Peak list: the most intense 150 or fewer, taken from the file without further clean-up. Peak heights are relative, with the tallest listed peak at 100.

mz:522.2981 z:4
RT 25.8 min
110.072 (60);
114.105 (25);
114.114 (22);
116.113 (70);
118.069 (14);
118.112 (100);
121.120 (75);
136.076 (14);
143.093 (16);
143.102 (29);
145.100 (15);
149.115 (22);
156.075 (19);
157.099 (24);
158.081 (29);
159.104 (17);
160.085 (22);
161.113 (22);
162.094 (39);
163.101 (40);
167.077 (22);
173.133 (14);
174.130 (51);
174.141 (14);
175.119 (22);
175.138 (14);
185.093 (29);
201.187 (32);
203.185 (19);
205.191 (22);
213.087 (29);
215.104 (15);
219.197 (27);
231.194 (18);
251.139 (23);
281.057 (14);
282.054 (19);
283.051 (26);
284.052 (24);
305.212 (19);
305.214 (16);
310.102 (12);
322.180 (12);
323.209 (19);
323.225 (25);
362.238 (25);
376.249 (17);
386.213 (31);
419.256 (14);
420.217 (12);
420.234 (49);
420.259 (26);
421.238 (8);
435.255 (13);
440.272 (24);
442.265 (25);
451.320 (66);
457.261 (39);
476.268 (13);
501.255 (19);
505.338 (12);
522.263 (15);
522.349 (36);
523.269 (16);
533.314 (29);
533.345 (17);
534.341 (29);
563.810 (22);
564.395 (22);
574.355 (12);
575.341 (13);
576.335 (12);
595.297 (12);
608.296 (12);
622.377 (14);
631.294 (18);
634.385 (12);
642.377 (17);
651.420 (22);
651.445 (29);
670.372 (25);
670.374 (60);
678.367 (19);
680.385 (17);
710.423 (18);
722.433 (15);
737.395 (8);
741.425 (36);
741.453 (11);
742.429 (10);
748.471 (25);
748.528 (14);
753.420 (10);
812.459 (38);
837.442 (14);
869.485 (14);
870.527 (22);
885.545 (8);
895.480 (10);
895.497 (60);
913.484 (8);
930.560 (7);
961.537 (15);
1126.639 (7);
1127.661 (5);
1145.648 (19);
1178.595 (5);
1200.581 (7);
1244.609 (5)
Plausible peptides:
1) [+304.2054]-DLHAATVNPDPSLK[+304.2054] (99%)
Mods: an iTRAQ 8-plex tag on the N-terminus and an iTRAQ 8-plex tag on K14
Elemental formula: C78[13C]14H152N24[15N]2O28
Calculated monoisotopic mass: 2085.1680 Da
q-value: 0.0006
Protein: Amyloid beta precursor protein binding family B member 2 (APBB2, A0ABI7YLG3)
Protein positions: 379-392
Peaks accounted for: 110.072 immonium H, 114.105 reporter, 114.114 reporter, 116.113 reporter, 118.112 reporter, 121.120 reporter, 305.214 cleaved tag, 420.234 b1, 421.238 b1+i, 451.320 y1, 457.261 b6(2+), 505.338 a2, 533.314 b2, 563.810 b8(2+), 564.395 y2, 642.377 a3, 651.445 y3, 670.374 b3, 741.425 b4, 742.429 b4+i, 812.459 b5, 895.497 b6-H2O, 1126.639 b8

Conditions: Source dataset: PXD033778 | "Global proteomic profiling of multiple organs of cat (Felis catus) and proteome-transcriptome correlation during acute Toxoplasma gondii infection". Sample origin: Felis catus. The sample: time: 7 days post-infection. enzyme=trypsin. The peptides were measured on TripleTOF 5600.